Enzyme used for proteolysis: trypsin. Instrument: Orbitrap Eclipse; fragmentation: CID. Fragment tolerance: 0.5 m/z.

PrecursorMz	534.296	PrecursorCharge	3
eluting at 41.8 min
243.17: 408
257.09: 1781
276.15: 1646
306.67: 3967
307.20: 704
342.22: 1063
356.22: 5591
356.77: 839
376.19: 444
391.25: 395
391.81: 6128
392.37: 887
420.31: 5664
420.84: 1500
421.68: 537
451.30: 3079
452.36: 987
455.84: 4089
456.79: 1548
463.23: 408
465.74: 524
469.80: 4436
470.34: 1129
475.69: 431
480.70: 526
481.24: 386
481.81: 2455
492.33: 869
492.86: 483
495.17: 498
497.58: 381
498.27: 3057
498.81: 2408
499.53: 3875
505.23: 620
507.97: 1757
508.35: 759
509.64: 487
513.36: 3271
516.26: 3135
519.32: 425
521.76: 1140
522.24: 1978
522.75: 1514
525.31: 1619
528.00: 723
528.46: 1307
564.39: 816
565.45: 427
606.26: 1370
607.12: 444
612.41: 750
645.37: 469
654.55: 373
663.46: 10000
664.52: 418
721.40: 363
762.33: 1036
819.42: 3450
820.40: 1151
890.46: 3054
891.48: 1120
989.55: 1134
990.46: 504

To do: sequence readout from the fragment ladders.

Precursor neutral mass is 1599.866 Da (m/z 534.296, charge state 3+).

y ladder (C-terminus first), start = water + proton (19.018):
y2 276.15: +257.13 = a gap (could be A + W, or C(+57.02) + P, or E + Q, or R + T, in either order)
y3 391.25: +115.10 = D
y4 505.23: +113.98 = N
y5 606.26: +101.03 = T
y 762.33: +156.07 = a gap (could be R, or G + V, in either order)
y 819.42: +57.09 = G
y 890.46: +71.04 = A
y 989.55: +99.09 = V
What is left from the last y ion to MH+: 611.32 = a gap (could be C(+57.02) + F, or C(+57.02) + M(+15.99), after taking off the terminal +304.21, in either order)

b series, read from the N-terminus, starting from a proton (1.007):
b1 376.19: +375.18 = A with the terminal +304.21
b2 513.36: +137.17 = H
b3 612.41: +99.05 = V

Together the steps give [+304.2071]-AHVVAG[156.07 Da]TND[257.13 Da], with each open stretch written as its mass.

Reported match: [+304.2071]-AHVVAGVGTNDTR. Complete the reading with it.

156.07 = VG (calculated 156.090)
257.13 = TR (calculated 257.149)
Peptide mass: 1599.865 Da (calculated).

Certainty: 0.99
Fragment assignments:
257.09  b2++
276.15  y2
306.67  b3++
356.22  b4++
376.19  b1
391.25  y3
391.81  b5++
420.31  b6++
469.80  b7++
498.27  b8++
505.23  y4
513.36  b2
528.46  p-H2O+++
606.26  y5
607.12  y5 isotope
612.41  b3
663.46  b11++ or y6
762.33  y7
819.42  y8
820.40  y8 isotope
890.46  y9
891.48  y9 isotope
989.55  y10
990.46  y10 isotope